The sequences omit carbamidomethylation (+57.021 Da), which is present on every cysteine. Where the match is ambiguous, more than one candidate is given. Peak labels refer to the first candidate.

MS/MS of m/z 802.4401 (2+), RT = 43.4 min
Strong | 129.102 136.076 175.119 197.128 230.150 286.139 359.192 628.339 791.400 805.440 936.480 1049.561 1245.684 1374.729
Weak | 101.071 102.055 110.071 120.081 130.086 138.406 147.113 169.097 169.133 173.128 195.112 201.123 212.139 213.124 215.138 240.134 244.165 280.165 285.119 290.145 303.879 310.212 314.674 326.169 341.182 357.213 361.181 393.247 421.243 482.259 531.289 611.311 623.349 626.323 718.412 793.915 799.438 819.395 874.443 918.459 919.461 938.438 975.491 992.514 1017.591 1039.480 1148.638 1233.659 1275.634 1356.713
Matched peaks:
175.119,y1 +R
718.412,y6
805.440,y7 +S
936.480,y8 +M
1049.561,y9 +I
1148.638,y10 +V
1245.684,y11 +P
623.349,y11(2+)
1374.729,y12 +E
230.150,b2 +TK
359.192,b3 +E
799.438,b7
919.461,y8-NH3
1356.713,y12-H2O
212.139,b2-H2O
213.124,b2-NH3
341.182,b3-H2O
169.133,internal PV-CO
173.128,internal TV-CO
197.128,internal PV
201.123,internal TV
215.138,internal TL
310.212,internal PVI
326.169,internal EPV
102.055,imm. E
Peptide call: TKEPVIMSTLETVR
Est. probability: 0.99
Modifications: none | Precursor mass error: +0.3 ppm | Explained intensity: 60% | Cleavages seen: 8 of 13 | From protein: Dystrophin (DMD, P11532) | Position in protein: 2857-2870 | Organism: Homo sapiens | Measured neutral mass: 1602.866 Da | Stretches of unproven order: T1-K2, T9-V13

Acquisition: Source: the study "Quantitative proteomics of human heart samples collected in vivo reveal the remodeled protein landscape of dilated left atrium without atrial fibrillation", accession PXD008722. The sample was sourced from Homo sapiens. Conditions of this sample: material: right atrium biopsy; clinical group: mitral valve regurgitation; fraction: 1. The digest was prepared with trypsin. These are HCD spectra acquired on Q Exactive.